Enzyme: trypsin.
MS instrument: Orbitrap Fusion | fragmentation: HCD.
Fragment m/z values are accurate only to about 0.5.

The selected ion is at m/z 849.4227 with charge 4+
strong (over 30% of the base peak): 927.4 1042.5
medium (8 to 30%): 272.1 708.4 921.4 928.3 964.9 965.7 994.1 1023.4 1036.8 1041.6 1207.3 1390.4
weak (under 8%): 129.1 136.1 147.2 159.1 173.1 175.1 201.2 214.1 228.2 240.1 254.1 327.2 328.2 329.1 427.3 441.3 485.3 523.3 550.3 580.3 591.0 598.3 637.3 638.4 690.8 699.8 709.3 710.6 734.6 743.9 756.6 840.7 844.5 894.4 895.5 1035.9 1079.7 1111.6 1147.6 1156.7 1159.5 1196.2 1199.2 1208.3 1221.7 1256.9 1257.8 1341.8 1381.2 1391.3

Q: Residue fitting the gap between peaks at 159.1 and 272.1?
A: Difference 113.0, in line with leucine or isoleucine (L/I) (residue mass 113.1).

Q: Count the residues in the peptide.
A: Number of residues: 34.

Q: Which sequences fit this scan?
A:
1. ASLGSSLPGLVNQTDKEKGISSDSESVASCNSVK (very high)

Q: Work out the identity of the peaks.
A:
  129.1 y1-H2O
  147.2 y1
  159.1 b2
  228.2 y2-H2O
  254.1 b3-H2O
  272.1 b3
  485.3 b6-H2O
  550.3 y5
  598.3 b7-H2O
  637.3 y6
  638.4 y6 iso1
  708.4 y7
  709.3 y7 iso1
  894.4 y9
  921.4 y27-H2O^3+ or y27-NH3^3+
  927.4 y27^3+
  964.9 y28^3+
  994.1 y29^3+
  1023.4 y10
  1042.5 b21^2+
  1207.3 y23^2+
  1341.8 y26^2+
  1390.4 y27^2+

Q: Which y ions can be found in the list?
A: y1, y5, y6, y7, y9, y10, y23, y26, y27, y28 and y29.